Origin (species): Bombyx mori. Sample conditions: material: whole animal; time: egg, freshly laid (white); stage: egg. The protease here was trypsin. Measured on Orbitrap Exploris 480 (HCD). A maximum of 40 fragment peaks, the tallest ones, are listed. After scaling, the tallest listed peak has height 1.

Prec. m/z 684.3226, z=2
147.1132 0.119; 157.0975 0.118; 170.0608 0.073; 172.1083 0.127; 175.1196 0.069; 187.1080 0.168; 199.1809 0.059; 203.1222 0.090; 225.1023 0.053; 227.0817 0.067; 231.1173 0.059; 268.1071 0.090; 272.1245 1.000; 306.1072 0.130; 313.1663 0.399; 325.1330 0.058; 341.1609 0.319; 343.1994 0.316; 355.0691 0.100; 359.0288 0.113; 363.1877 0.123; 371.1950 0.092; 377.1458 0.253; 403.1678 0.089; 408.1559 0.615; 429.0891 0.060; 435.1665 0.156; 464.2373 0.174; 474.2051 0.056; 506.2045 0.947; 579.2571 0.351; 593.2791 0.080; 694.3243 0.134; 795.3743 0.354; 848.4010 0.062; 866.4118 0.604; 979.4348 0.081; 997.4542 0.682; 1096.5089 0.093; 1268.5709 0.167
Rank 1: VGDVMATTETSEK (0.99)
PTMs: none
Formula: C55H94N14O24S
Mass error: +1.5 ppm
Backbone bonds with an ion: 11 of 12
Protein's organism: Bombyx mori
Peak assignments: b3 272.1245; y9 997.4542; y8 866.4118; y7 795.3743; a4 343.1994; y4 464.2373; y12 1268.5709; y6 694.3243; y3 363.1877; y1 147.1132; b2 157.0975; b4 371.1950; internal VM-CO 203.1222; internal GDVM 403.1678; y9-H2O 979.4348; y5 593.2791; y8-H2O 848.4010; internal VM 231.1173